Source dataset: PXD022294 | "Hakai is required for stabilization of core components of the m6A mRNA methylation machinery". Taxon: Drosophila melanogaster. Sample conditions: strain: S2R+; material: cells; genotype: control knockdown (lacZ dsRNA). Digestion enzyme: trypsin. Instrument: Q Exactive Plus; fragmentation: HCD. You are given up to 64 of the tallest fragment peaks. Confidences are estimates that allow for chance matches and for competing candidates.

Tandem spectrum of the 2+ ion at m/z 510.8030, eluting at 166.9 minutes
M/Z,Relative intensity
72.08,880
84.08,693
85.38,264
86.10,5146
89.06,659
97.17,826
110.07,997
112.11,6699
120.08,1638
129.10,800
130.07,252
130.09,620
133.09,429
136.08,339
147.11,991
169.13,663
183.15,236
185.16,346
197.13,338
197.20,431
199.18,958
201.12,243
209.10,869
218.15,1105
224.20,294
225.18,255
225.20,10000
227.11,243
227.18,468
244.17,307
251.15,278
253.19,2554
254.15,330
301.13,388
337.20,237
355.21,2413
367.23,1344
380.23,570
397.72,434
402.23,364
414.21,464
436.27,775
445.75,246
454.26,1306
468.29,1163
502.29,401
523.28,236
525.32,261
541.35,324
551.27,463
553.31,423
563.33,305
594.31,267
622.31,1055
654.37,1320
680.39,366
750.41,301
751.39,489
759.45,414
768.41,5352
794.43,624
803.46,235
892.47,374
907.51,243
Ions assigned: no assignments
Leading candidate: no peptide assigned